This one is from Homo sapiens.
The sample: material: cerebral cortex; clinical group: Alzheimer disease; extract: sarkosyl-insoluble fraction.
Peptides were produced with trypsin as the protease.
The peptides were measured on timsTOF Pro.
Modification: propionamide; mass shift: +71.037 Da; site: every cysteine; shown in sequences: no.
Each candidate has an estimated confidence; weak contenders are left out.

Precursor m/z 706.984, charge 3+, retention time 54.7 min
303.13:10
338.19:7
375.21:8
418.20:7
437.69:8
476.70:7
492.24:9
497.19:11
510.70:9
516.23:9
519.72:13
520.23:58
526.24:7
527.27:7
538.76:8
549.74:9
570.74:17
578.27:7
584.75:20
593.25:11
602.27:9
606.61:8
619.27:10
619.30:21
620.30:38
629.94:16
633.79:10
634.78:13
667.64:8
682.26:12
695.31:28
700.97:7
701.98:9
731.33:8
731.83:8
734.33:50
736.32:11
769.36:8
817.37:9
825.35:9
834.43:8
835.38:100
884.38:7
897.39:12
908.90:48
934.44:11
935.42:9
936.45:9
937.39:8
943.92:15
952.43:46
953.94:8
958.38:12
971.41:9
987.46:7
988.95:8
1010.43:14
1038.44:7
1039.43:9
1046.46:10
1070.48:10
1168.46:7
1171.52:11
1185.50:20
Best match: TNSPAWHDEFVTDVCNGR (99%)
Chemical formula: C90H131N27O31S
Calculated mass: 2117.9225 Da
Share of listed intensity explained: 45%
Neutral mass: 2117.930 Da
Order taken from the database: T1-N2, P4-W6, H7-E9, C15-R18
Peak identities:
303.13:10 "b3"
338.19:7 "none"
375.21:8 "none"
418.20:7 "none"
437.69:8 "none"
476.70:7 "none"
492.24:9 "none"
497.19:11 "none"
510.70:9 "none"
516.23:9 "none"
519.72:13 "b9^2"
520.23:58 "y4"
526.24:7 "none"
527.27:7 "none"
538.76:8 "none"
549.74:9 "none"
570.74:17 "none"
578.27:7 "none"
584.75:20 "none"
593.25:11 "b10^2"
602.27:9 "y5-17"
606.61:8 "none"
619.27:10 "none"
619.30:21 "y5"
620.30:38 "none"
629.94:16 "none"
633.79:10 "b11-18^2"
634.78:13 "none"
667.64:8 "none"
682.26:12 "none"
695.31:28 "none"
700.97:7 "none"
701.98:9 "none"
731.33:8 "none"
731.83:8 "y12^2"
734.33:50 "y6"
736.32:11 "none"
769.36:8 "none"
817.37:9 "y7-18"
825.35:9 "none"
834.43:8 "none"
835.38:100 "y7"
884.38:7 "none"
897.39:12 "none"
908.90:48 "y15^2"
934.44:11 "y8"
935.42:9 "none"
936.45:9 "none"
937.39:8 "none"
943.92:15 "none"
952.43:46 "y16^2"
953.94:8 "none"
958.38:12 "none"
971.41:9 "none"
987.46:7 "none"
988.95:8 "none"
1010.43:14 "none"
1038.44:7 "none"
1039.43:9 "none"
1046.46:10 "none"
1070.48:10 "none"
1168.46:7 "none"
1171.52:11 "none"
1185.50:20 "b10"